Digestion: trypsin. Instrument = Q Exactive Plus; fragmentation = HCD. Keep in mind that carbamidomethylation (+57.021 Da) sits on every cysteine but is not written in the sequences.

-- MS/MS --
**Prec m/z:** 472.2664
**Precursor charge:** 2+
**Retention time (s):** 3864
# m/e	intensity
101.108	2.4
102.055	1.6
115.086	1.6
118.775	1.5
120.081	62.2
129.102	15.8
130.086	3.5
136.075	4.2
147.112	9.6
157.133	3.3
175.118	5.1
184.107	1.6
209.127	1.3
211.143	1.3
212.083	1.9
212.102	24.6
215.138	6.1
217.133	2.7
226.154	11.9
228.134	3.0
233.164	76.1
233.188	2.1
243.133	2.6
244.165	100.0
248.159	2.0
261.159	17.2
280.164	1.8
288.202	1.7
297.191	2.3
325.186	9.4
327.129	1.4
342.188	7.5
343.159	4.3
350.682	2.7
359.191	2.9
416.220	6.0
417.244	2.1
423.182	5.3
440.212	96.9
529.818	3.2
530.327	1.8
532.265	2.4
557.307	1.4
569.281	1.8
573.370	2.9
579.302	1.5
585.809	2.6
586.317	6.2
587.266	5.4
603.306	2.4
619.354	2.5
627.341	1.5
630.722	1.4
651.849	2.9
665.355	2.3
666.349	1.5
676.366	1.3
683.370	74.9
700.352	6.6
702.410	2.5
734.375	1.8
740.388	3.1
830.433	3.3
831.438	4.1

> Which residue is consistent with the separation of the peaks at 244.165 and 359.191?
Gap: 115.026 | Match: aspartate (D) | Residue mass: 115.027

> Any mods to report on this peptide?
No.

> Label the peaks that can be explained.
147.112 y1, 244.165 y2, 359.191 y3, 586.317 y5, 683.370 y6, 342.188 y6 2+, 830.433 y7, 261.159 b2, 129.102 y1-H2O, 130.086 y1-NH3, 226.154 y2-H2O, 665.355 y6-H2O, 666.349 y6-NH3, 233.164 a2, 184.107 internal PN-CO, 212.102 internal PN, 228.134 internal NL, 325.186 internal PNL, 343.159 internal NLD, 440.212 internal PNLD, 101.108 imm(K), 120.081 imm(F)

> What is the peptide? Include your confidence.
IFPNLDPK
Confidence in the match: near certain, 99%
Other candidates: n/a

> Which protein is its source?
Peroxidase (AXG93_1847s1520, A0A176VGG8), residues 235 to 242.